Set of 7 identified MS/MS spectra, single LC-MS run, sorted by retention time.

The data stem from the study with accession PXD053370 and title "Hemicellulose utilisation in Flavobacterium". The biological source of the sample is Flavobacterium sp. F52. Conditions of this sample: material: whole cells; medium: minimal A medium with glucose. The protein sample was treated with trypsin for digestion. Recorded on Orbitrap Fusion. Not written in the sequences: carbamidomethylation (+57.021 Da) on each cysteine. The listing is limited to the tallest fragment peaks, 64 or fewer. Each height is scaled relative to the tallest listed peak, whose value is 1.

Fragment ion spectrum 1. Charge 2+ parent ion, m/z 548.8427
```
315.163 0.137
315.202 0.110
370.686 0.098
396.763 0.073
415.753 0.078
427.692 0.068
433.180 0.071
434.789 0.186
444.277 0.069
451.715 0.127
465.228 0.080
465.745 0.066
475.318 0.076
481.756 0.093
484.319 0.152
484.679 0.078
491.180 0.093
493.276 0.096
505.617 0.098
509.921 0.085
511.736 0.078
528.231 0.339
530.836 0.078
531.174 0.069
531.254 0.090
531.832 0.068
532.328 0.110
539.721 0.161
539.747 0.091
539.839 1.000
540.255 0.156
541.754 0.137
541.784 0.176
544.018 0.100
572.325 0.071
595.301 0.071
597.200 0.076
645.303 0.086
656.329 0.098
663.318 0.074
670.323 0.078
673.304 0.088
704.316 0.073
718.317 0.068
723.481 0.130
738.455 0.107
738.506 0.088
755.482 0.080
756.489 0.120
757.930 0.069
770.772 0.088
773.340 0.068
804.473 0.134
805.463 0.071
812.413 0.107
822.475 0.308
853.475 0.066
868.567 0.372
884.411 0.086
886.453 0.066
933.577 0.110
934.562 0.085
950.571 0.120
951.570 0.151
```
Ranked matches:
- EVINRPIKK (99%)
Modified residues: none; Share of listed intensity explained: 32%; Residues whose order the peaks leave open: N4-I7
Ions assigned:
```
315.163 0.137 [none]
315.202 0.110 [none]
370.686 0.098 [none]
396.763 0.073 [none]
415.753 0.078 [none]
427.692 0.068 [none]
433.180 0.071 [none]
434.789 0.186 [y7++]
444.277 0.069 [none]
451.715 0.127 [none]
465.228 0.080 [none]
465.745 0.066 [none]
475.318 0.076 [none]
481.756 0.093 [none]
484.319 0.152 [y8++]
484.679 0.078 [none]
491.180 0.093 [none]
493.276 0.096 [none]
505.617 0.098 [none]
509.921 0.085 [none]
511.736 0.078 [none]
528.231 0.339 [none]
530.836 0.078 [none]
531.174 0.069 [none]
531.254 0.090 [none]
531.832 0.068 [none]
532.328 0.110 [none]
539.721 0.161 [none]
539.747 0.091 [none]
539.839 1.000 [prec-H2O++]
540.255 0.156 [none]
541.754 0.137 [none]
541.784 0.176 [none]
544.018 0.100 [none]
572.325 0.071 [none]
595.301 0.071 [none]
597.200 0.076 [none]
645.303 0.086 [none]
656.329 0.098 [none]
663.318 0.074 [none]
670.323 0.078 [none]
673.304 0.088 [none]
704.316 0.073 [none]
718.317 0.068 [none]
723.481 0.130 [none]
738.455 0.107 [y6-NH3]
738.506 0.088 [none]
755.482 0.080 [y6]
756.489 0.120 [none]
757.930 0.069 [none]
770.772 0.088 [none]
773.340 0.068 [none]
804.473 0.134 [b7-H2O]
805.463 0.071 [none]
812.413 0.107 [none]
822.475 0.308 [b7]
853.475 0.066 [none]
868.567 0.372 [y7]
884.411 0.086 [none]
886.453 0.066 [none]
933.577 0.110 [none]
934.562 0.085 [none]
950.571 0.120 [b8]
951.570 0.151 [none]
```

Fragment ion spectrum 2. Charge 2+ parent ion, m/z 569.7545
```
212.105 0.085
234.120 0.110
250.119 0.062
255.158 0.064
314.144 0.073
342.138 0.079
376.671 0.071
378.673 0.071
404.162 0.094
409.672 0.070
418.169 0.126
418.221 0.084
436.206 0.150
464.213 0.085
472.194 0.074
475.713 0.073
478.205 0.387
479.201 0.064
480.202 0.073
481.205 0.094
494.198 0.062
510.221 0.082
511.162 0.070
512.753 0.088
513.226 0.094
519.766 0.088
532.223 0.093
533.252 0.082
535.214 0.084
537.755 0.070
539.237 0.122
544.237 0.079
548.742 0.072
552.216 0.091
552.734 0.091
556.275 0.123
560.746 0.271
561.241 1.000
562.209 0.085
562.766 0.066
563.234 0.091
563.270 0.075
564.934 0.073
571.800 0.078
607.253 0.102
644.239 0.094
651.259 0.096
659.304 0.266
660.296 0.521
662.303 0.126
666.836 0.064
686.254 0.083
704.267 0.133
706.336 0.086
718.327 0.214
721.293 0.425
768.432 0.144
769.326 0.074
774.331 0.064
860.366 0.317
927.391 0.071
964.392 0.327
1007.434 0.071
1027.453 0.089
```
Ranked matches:
- NFRNEGMDR (99%)
Modified residues: none; Share of listed intensity explained: 42%; Residues whose order the peaks leave open: N1-R3, M7-D8
Ions assigned:
```
212.105 0.085 [none]
234.120 0.110 [a2]
250.119 0.062 [none]
255.158 0.064 [none]
314.144 0.073 [none]
342.138 0.079 [none]
376.671 0.071 [none]
378.673 0.071 [none]
404.162 0.094 [y3-NH3]
409.672 0.070 [none]
418.169 0.126 [none]
418.221 0.084 [b3]
436.206 0.150 [none]
464.213 0.085 [none]
472.194 0.074 [none]
475.713 0.073 [none]
478.205 0.387 [y4]
479.201 0.064 [none]
480.202 0.073 [none]
481.205 0.094 [none]
494.198 0.062 [none]
510.221 0.082 [none]
511.162 0.070 [none]
512.753 0.088 [none]
513.226 0.094 [none]
519.766 0.088 [none]
532.223 0.093 [none]
533.252 0.082 [none]
535.214 0.084 [none]
537.755 0.070 [none]
539.237 0.122 [none]
544.237 0.079 [none]
548.742 0.072 [none]
552.216 0.091 [none]
552.734 0.091 [none]
556.275 0.123 [none]
560.746 0.271 [prec-H2O++]
561.241 1.000 [prec-NH3++]
562.209 0.085 [none]
562.766 0.066 [none]
563.234 0.091 [none]
563.270 0.075 [none]
564.934 0.073 [none]
571.800 0.078 [none]
607.253 0.102 [y5]
644.239 0.094 [none]
651.259 0.096 [none]
659.304 0.266 [none]
660.296 0.521 [none]
662.303 0.126 [none]
666.836 0.064 [none]
686.254 0.083 [none]
704.267 0.133 [y6-NH3]
706.336 0.086 [none]
718.327 0.214 [b6]
721.293 0.425 [y6]
768.432 0.144 [none]
769.326 0.074 [none]
774.331 0.064 [none]
860.366 0.317 [y7-NH3]
927.391 0.071 [none]
964.392 0.327 [b8]
1007.434 0.071 [y8-NH3]
1027.453 0.089 [none]
```

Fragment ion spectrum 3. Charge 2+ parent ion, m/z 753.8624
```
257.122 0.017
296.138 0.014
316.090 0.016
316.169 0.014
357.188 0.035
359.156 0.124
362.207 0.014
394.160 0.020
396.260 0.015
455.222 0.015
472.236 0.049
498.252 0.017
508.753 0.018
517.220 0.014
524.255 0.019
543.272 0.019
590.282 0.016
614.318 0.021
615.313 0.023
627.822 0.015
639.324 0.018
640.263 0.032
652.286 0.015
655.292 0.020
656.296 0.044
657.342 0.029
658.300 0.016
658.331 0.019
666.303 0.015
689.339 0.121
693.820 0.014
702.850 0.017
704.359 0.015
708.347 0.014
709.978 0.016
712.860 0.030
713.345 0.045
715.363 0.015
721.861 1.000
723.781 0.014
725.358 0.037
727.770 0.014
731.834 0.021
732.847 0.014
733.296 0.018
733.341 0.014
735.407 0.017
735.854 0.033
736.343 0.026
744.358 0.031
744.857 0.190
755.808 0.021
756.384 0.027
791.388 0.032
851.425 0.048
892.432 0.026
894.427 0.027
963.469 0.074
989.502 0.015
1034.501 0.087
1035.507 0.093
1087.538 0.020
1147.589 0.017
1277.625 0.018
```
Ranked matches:
- EARPSDSEVLTM[Oxidation]R (90%)
Modified residues: oxidation on M12; Share of listed intensity explained: 51%; Residues whose order the peaks leave open: A2-R3, P4-D6, S7-R13
Ions assigned:
```
257.122 0.017 [none]
296.138 0.014 [none]
316.090 0.016 [none]
316.169 0.014 [none]
357.188 0.035 [b3]
359.156 0.124 [none]
362.207 0.014 [none]
394.160 0.020 [none]
396.260 0.015 [none]
455.222 0.015 [none]
472.236 0.049 [none]
498.252 0.017 [none]
508.753 0.018 [none]
517.220 0.014 [none]
524.255 0.019 [b5-NH3]
543.272 0.019 [none]
590.282 0.016 [none]
614.318 0.021 [none]
615.313 0.023 [none]
627.822 0.015 [none]
639.324 0.018 [none]
640.263 0.032 [none]
652.286 0.015 [none]
655.292 0.020 [none]
656.296 0.044 [b6]
657.342 0.029 [y12-CH4SO++]
658.300 0.016 [b12-NH3++]
658.331 0.019 [none]
666.303 0.015 [none]
689.339 0.121 [y12++]
693.820 0.014 [none]
702.850 0.017 [none]
704.359 0.015 [none]
708.347 0.014 [none]
709.978 0.016 [none]
712.860 0.030 [none]
713.345 0.045 [none]
715.363 0.015 [none]
721.861 1.000 [prec-CH4SO++]
723.781 0.014 [none]
725.358 0.037 [none]
727.770 0.014 [none]
731.834 0.021 [none]
732.847 0.014 [none]
733.296 0.018 [none]
733.341 0.014 [none]
735.407 0.017 [none]
735.854 0.033 [none]
736.343 0.026 [none]
744.358 0.031 [none]
744.857 0.190 [prec-H2O++]
755.808 0.021 [none]
756.384 0.027 [none]
791.388 0.032 [none]
851.425 0.048 [y7]
892.432 0.026 [none]
894.427 0.027 [none]
963.469 0.074 [none]
989.502 0.015 [none]
1034.501 0.087 [none]
1035.507 0.093 [none]
1087.538 0.020 [none]
1147.589 0.017 [none]
1277.625 0.018 [none]
```

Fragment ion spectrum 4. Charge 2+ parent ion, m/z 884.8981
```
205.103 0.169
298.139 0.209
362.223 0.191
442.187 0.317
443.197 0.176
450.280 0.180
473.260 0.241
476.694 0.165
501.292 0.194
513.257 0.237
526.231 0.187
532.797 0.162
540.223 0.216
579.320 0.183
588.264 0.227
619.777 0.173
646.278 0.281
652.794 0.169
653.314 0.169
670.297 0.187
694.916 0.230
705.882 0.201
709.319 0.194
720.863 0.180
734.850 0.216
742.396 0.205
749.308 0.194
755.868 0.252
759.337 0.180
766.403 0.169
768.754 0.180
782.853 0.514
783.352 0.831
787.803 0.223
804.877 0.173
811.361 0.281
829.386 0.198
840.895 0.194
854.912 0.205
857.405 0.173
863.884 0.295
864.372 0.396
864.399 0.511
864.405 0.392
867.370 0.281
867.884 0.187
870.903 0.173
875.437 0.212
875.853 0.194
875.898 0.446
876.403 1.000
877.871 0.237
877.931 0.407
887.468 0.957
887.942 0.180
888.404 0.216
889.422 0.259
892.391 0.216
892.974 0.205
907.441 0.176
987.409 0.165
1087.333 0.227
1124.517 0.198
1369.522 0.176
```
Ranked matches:
- FGPQTDEHDYEFKR (99%)
Modified residues: none; Share of listed intensity explained: 21%; Residues whose order the peaks leave open: P3-Q4, E7-H8, F12-R14
Ions assigned:
```
205.103 0.169 [none]
298.139 0.209 [none]
362.223 0.191 [none]
442.187 0.317 [none]
443.197 0.176 [none]
450.280 0.180 [y3]
473.260 0.241 [none]
476.694 0.165 [none]
501.292 0.194 [none]
513.257 0.237 [none]
526.231 0.187 [none]
532.797 0.162 [none]
540.223 0.216 [none]
579.320 0.183 [y4]
588.264 0.227 [none]
619.777 0.173 [y9++]
646.278 0.281 [b6]
652.794 0.169 [none]
653.314 0.169 [none]
670.297 0.187 [y10++]
694.916 0.230 [none]
705.882 0.201 [none]
709.319 0.194 [none]
720.863 0.180 [none]
734.850 0.216 [none]
742.396 0.205 [y5]
749.308 0.194 [none]
755.868 0.252 [none]
759.337 0.180 [none]
766.403 0.169 [none]
768.754 0.180 [none]
782.853 0.514 [y12++]
783.352 0.831 [y12++ iso1]
787.803 0.223 [none]
804.877 0.173 [none]
811.361 0.281 [y13++]
829.386 0.198 [none]
840.895 0.194 [none]
854.912 0.205 [none]
857.405 0.173 [y6]
863.884 0.295 [none]
864.372 0.396 [none]
864.399 0.511 [none]
864.405 0.392 [none]
867.370 0.281 [none]
867.884 0.187 [none]
870.903 0.173 [none]
875.437 0.212 [none]
875.853 0.194 [none]
875.898 0.446 [prec-H2O++]
876.403 1.000 [none]
877.871 0.237 [none]
877.931 0.407 [none]
887.468 0.957 [none]
887.942 0.180 [none]
888.404 0.216 [none]
889.422 0.259 [none]
892.391 0.216 [none]
892.974 0.205 [none]
907.441 0.176 [none]
987.409 0.165 [none]
1087.333 0.227 [none]
1124.517 0.198 [none]
1369.522 0.176 [none]
```

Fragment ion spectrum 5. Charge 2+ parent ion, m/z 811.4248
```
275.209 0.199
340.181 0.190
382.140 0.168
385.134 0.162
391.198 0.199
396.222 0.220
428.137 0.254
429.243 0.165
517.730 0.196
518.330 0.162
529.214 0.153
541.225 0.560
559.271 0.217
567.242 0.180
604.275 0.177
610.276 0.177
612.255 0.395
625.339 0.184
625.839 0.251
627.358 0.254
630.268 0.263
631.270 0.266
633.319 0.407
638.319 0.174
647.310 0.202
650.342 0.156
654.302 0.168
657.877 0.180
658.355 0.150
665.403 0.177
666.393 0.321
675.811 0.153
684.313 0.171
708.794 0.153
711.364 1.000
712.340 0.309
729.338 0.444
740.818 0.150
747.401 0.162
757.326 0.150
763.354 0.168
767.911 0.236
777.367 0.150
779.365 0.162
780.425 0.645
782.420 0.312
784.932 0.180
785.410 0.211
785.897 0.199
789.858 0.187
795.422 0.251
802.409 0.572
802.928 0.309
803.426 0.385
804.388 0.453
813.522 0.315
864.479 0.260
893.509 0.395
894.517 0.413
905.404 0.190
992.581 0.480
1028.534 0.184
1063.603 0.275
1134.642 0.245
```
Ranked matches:
- SIGDDAAVLDFKDKK (99%)
Modified residues: none; Share of listed intensity explained: 46%; Residues whose order the peaks leave open: G3-D4, K12-D13
Ions assigned:
```
275.209 0.199 [y2]
340.181 0.190 [none]
382.140 0.168 [none]
385.134 0.162 [none]
391.198 0.199 [int. DFK]
396.222 0.220 [none]
428.137 0.254 [none]
429.243 0.165 [none]
517.730 0.196 [none]
518.330 0.162 [y4]
529.214 0.153 [none]
541.225 0.560 [b6-H2O]
559.271 0.217 [none]
567.242 0.180 [none]
604.275 0.177 [none]
610.276 0.177 [none]
612.255 0.395 [b7-H2O]
625.339 0.184 [y11++]
625.839 0.251 [y11++ iso1]
627.358 0.254 [none]
630.268 0.263 [b7]
631.270 0.266 [none]
633.319 0.407 [none]
638.319 0.174 [none]
647.310 0.202 [none]
650.342 0.156 [none]
654.302 0.168 [none]
657.877 0.180 [none]
658.355 0.150 [none]
665.403 0.177 [y5]
666.393 0.321 [none]
675.811 0.153 [none]
684.313 0.171 [none]
708.794 0.153 [none]
711.364 1.000 [y13++]
712.340 0.309 [none]
729.338 0.444 [b8]
740.818 0.150 [none]
747.401 0.162 [none]
757.326 0.150 [none]
763.354 0.168 [none]
767.911 0.236 [y14++]
777.367 0.150 [none]
779.365 0.162 [none]
780.425 0.645 [y6]
782.420 0.312 [none]
784.932 0.180 [none]
785.410 0.211 [none]
785.897 0.199 [none]
789.858 0.187 [none]
795.422 0.251 [none]
802.409 0.572 [prec-H2O++]
802.928 0.309 [prec-NH3++]
803.426 0.385 [prec-NH3++ iso1]
804.388 0.453 [none]
813.522 0.315 [none]
864.479 0.260 [none]
893.509 0.395 [y7]
894.517 0.413 [y7 iso1]
905.404 0.190 [none]
992.581 0.480 [y8]
1028.534 0.184 [none]
1063.603 0.275 [y9]
1134.642 0.245 [y10]
```

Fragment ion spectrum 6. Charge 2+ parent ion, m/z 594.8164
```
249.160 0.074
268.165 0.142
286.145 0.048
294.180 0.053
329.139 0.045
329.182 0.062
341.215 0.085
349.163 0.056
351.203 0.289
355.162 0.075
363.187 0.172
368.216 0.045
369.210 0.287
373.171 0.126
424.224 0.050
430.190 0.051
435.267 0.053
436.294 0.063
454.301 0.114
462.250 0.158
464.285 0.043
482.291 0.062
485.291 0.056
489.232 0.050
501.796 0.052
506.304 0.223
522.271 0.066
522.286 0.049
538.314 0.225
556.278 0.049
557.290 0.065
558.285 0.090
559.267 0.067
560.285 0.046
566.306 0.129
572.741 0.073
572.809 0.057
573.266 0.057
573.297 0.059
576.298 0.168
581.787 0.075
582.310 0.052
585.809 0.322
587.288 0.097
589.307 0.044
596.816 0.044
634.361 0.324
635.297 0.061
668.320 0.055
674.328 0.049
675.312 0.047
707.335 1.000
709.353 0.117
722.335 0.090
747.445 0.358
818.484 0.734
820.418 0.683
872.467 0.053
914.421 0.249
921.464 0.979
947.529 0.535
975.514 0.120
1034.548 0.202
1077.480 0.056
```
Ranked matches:
- GPLTIMDVNTK (99%)
Modified residues: none; Share of listed intensity explained: 47%; Residues whose order the peaks leave open: D7-K11
Ions assigned:
```
249.160 0.074 [none]
268.165 0.142 [b3]
286.145 0.048 [none]
294.180 0.053 [none]
329.139 0.045 [none]
329.182 0.062 [none]
341.215 0.085 [a4]
349.163 0.056 [none]
351.203 0.289 [b4-H2O]
355.162 0.075 [none]
363.187 0.172 [none]
368.216 0.045 [none]
369.210 0.287 [b4]
373.171 0.126 [none]
424.224 0.050 [none]
430.190 0.051 [int. DVNT]
435.267 0.053 [none]
436.294 0.063 [none]
454.301 0.114 [a5]
462.250 0.158 [none]
464.285 0.043 [b5-H2O]
482.291 0.062 [b5]
485.291 0.056 [none]
489.232 0.050 [none]
501.796 0.052 [none]
506.304 0.223 [none]
522.271 0.066 [none]
522.286 0.049 [none]
538.314 0.225 [none]
556.278 0.049 [none]
557.290 0.065 [none]
558.285 0.090 [y5-H2O]
559.267 0.067 [y5-NH3]
560.285 0.046 [none]
566.306 0.129 [y10++]
572.741 0.073 [none]
572.809 0.057 [none]
573.266 0.057 [none]
573.297 0.059 [none]
576.298 0.168 [y5]
581.787 0.075 [none]
582.310 0.052 [none]
585.809 0.322 [prec-H2O++]
587.288 0.097 [none]
589.307 0.044 [none]
596.816 0.044 [none]
634.361 0.324 [none]
635.297 0.061 [none]
668.320 0.055 [none]
674.328 0.049 [none]
675.312 0.047 [none]
707.335 1.000 [y6]
709.353 0.117 [none]
722.335 0.090 [none]
747.445 0.358 [none]
818.484 0.734 [none]
820.418 0.683 [y7]
872.467 0.053 [none]
914.421 0.249 [none]
921.464 0.979 [y8]
947.529 0.535 [none]
975.514 0.120 [none]
1034.548 0.202 [y9]
1077.480 0.056 [none]
```

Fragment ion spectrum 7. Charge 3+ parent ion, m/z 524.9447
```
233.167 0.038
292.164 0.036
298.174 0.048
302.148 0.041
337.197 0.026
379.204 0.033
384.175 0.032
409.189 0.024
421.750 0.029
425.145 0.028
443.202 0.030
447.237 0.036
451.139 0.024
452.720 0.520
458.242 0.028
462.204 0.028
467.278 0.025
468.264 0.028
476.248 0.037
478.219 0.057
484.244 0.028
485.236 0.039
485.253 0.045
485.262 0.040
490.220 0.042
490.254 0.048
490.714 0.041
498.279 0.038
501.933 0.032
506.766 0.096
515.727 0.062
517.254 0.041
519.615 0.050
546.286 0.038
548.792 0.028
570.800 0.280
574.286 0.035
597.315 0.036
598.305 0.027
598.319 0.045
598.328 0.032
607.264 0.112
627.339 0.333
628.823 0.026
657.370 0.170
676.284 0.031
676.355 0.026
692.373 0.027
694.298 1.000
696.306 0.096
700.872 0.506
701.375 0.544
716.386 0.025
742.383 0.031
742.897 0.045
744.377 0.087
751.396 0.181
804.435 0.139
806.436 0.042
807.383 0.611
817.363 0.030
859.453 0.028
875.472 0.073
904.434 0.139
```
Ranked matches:
- ATFLGAHAFPLHYK (99%)
Modified residues: none; Share of listed intensity explained: 38%; Residues whose order the peaks leave open: G5-A6, P10-L11, H12-K14
Ions assigned:
```
233.167 0.038 [none]
292.164 0.036 [a3]
298.174 0.048 [none]
302.148 0.041 [b3-H2O]
337.197 0.026 [none]
379.204 0.033 [int. LGAH]
384.175 0.032 [none]
409.189 0.024 [none]
421.750 0.029 [none]
425.145 0.028 [none]
443.202 0.030 [none]
447.237 0.036 [y3]
451.139 0.024 [none]
452.720 0.520 [none]
458.242 0.028 [none]
462.204 0.028 [none]
467.278 0.025 [none]
468.264 0.028 [none]
476.248 0.037 [none]
478.219 0.057 [none]
484.244 0.028 [none]
485.236 0.039 [none]
485.253 0.045 [none]
485.262 0.040 [none]
490.220 0.042 [none]
490.254 0.048 [none]
490.714 0.041 [none]
498.279 0.038 [none]
501.933 0.032 [none]
506.766 0.096 [y8++]
515.727 0.062 [none]
517.254 0.041 [none]
519.615 0.050 [none]
546.286 0.038 [none]
548.792 0.028 [none]
570.800 0.280 [y10++]
574.286 0.035 [none]
597.315 0.036 [none]
598.305 0.027 [none]
598.319 0.045 [none]
598.328 0.032 [none]
607.264 0.112 [none]
627.339 0.333 [y11++]
628.823 0.026 [none]
657.370 0.170 [y5]
676.284 0.031 [none]
676.355 0.026 [none]
692.373 0.027 [none]
694.298 1.000 [none]
696.306 0.096 [none]
700.872 0.506 [y12++]
701.375 0.544 [y12++ iso1]
716.386 0.025 [none]
742.383 0.031 [none]
742.897 0.045 [none]
744.377 0.087 [none]
751.396 0.181 [y13++]
804.435 0.139 [y6]
806.436 0.042 [none]
807.383 0.611 [none]
817.363 0.030 [none]
859.453 0.028 [none]
875.472 0.073 [y7]
904.434 0.139 [none]
```